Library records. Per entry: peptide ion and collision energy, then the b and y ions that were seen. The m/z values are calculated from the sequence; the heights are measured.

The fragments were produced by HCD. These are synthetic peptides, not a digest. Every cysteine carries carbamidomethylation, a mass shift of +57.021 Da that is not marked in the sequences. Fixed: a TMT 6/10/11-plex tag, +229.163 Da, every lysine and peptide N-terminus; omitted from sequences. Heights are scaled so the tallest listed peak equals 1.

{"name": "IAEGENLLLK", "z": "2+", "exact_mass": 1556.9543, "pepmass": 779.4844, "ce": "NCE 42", "masses": [343.254,376.276,414.291,489.360,543.334,600.355,602.444,715.528,729.398,843.441,956.525,1015.635,1069.609,1182.693], "heights": [0.56,1.00,0.57,0.34,0.19,0.12,0.19,0.07,0.22,0.42,0.19,0.07,0.13,0.07], "ion": ["b1","y1","b2","y2","b3","b4","y3","y4","b5","b6","b7","y7","b8","b9"]}

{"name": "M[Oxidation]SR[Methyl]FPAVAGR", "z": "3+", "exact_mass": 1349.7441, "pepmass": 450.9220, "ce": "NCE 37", "masses": [175.119,232.140,285.672,303.178,317.681,359.206,377.206,391.215,402.246,444.264,464.238,473.283,475.260,487.780,524.794,560.313,570.336,717.404], "heights": [0.27,0.05,0.48,0.17,0.04,0.11,0.05,0.01,0.29,0.59,0.02,0.43,0.05,0.53,0.04,0.02,1.00,0.24], "ion": ["y1","y2","y6^2","y3","b3^2","y7^2","b1","b4^2","y4","y8^2","b2","y5","b6^2","y9^2","b7^2","b8^2","y6","y7"]}

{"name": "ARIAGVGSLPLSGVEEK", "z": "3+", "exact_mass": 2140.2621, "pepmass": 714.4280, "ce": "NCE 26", "masses": [229.158,301.207,349.729,376.276,399.263,427.774,439.245,471.290,505.318,527.832,544.313,576.359,632.901,634.361,676.417,704.927,733.429,754.462,790.451,797.519,818.983,854.541,877.483,883.504,941.573,990.567,1054.657,1087.620,1200.704,1264.794,1351.826,1408.847], "heights": [0.01,0.02,0.01,0.43,0.02,0.08,0.02,0.64,0.44,1.00,0.35,0.46,0.41,0.79,0.25,0.29,0.20,0.13,0.63,0.05,0.09,0.06,0.97,0.07,0.38,0.27,0.71,0.67,0.02,0.05,0.02,0.05], "ion": ["b2^2","b1","b5^2","y1","b6^2","b7^2","y6^2","b8^2","y2","b9^2","y8^2","b10^2","b11^2","y3","b12^2","b13^2","y4","b14^2","y5","b6","b15^2","b7","y6","b16^2","b8","y7","b9","y8","y9","b11","b12","b13"]}

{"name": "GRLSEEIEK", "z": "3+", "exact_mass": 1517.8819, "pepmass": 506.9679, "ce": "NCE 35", "masses": [222.150,278.692,287.192,309.705,322.208,376.276,386.729,451.251,505.318,507.793,572.314,616.856,618.402,747.445,772.451,876.488,901.494,963.520,1014.578,1076.604,1143.621], "heights": [0.23,0.03,0.02,0.05,0.08,0.61,0.37,0.83,1.00,0.16,0.28,0.02,0.41,0.15,0.03,0.04,0.08,0.04,0.02,0.02,0.04], "ion": ["b2^2","b3^2","b1","y3^2","b4^2","y1","b5^2","b6^2","y2","b7^2","b8^2","y8^2","y3","y4","b5","y5","b6","y6","b7","y7","b8"]}

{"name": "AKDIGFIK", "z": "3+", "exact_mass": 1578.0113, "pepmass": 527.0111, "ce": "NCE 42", "masses": [301.207,329.736,376.276,387.250,443.792,472.302,489.360,545.837,602.379,636.428,639.913,693.450,773.492,806.534,886.576,921.561,943.598,1090.666], "heights": [0.10,0.05,0.39,1.00,0.07,0.19,0.19,0.17,0.05,0.10,0.03,0.21,0.08,0.17,0.01,0.05,0.04,0.04], "ion": ["b1","b2^2","y1","b3^2","b4^2","b5^2","y2","b6^2","b7^2","y3","y7^2","y4","b3","y5","b4","y6","b5","b6"]}

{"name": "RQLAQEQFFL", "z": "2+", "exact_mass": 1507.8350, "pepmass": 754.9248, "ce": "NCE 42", "masses": [132.102,279.170,386.271,413.758,478.280,514.330,542.309,615.843,627.414,698.451,826.510,955.552,1083.611,1230.679], "heights": [0.05,0.23,0.19,0.52,1.00,0.06,0.94,0.06,0.06,0.14,0.12,0.32,0.16,0.01], "ion": ["y1","y2","b1","b5^2","b6^2","b2","b7^2","b8^2","b3","b4","b5","b6","b7","b8"]}

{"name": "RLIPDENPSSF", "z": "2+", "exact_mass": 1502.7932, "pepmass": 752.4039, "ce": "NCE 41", "masses": [166.086,253.118,340.150,386.271,412.763,437.203,477.285,499.355,534.306,582.832,612.439,626.348,669.864,709.492,824.519,953.562,1067.605], "heights": [0.24,0.16,0.03,0.36,1.00,0.10,0.25,0.20,0.35,0.05,0.26,0.02,0.01,0.03,0.71,0.24,0.40], "ion": ["y1","y2","y3","b1","b5^2","y4","b6^2","b2","b7^2","b8^2","b3","b9^2","b10^2","b4","b5","b6","b7"]}